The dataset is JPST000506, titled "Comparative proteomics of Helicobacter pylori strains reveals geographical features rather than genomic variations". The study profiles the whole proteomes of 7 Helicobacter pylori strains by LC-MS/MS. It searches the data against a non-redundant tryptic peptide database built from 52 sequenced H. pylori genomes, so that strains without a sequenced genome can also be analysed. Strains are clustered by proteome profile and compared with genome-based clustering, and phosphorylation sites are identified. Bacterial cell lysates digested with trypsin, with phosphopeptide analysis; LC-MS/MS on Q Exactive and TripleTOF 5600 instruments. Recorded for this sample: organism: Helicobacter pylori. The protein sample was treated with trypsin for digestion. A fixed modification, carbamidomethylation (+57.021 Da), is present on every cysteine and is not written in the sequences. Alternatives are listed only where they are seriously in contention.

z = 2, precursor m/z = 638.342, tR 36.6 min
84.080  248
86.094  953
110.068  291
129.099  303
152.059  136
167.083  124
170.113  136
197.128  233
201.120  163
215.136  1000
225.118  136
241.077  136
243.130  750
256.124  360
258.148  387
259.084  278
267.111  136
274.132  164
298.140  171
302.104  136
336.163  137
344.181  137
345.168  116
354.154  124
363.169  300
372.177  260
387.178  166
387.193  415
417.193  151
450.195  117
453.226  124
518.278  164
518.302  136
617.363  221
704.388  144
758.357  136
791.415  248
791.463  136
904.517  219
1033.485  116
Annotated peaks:
84.080,Imm-K-NH3
86.094,Imm-L/I
129.099,y1-H2O
201.120,internal IS
215.136,a2
225.118,b2-H2O
243.130,b2
258.148,y2-H2O
344.181,a3
354.154,b3-H2O
372.177,b3
387.193,y3-H2O
417.193,internal EISS
518.278,y4
617.363,y5
704.388,y6
791.415,y7
904.517,y8
Leading candidate: LEEISSVIEEK - high, 99%
Theoretical neutral mass: 1274.6606 Da
Intensity explained: 61%
Bonds covered: 6 of 10
Protein match: ATP synthase subunit alpha (atpA, P55987)
Protein positions: 6-16
Precursor neutral mass: 1274.669 Da
Order not fixed by the main ion series: L1-E2, I8-K11